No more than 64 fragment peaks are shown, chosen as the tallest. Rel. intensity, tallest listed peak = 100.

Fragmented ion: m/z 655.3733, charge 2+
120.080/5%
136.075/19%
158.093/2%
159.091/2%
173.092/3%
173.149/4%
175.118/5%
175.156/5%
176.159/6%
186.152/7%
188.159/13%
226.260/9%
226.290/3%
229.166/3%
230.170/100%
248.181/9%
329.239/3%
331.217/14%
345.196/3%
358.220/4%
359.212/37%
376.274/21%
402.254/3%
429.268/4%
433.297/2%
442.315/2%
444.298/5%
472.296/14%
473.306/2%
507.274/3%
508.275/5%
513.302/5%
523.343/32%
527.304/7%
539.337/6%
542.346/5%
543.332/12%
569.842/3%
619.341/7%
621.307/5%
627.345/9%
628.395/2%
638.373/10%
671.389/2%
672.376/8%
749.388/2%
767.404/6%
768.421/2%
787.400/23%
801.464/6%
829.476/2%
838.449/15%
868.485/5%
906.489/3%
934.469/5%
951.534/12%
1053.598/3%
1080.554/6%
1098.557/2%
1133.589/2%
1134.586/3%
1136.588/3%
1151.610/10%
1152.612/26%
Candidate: [TMT6plex]-EIAQ[Deamidated]DFK[TMT6plex], 0.99
Formula: C54[13C]8H98N10[15N]2O18
Calculated mass: 1308.7331 Da
Precursor mass error: -0.8 ppm
Matched intensity: 55%
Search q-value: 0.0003
Stretches of unproven order: none
What each peak is:
mz,ion
120.08,imm. F
230.17,tag ion
331.22,a(1)
359.21,b(1)
376.27,y(1)
444.30,a(2)
472.30,b(2)
523.34,y(2)
543.33,b(3)
638.37,y(3)
672.38,b(4)
787.40,b(5)
838.45,y(5)
934.47,b(6)
951.53,y(6)

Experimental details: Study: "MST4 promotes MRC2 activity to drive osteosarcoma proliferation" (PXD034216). The sample derives from Homo sapiens. Protein digestion was performed with trypsin. The instrument in this experiment was Orbitrap Fusion; ions were fragmented by HCD.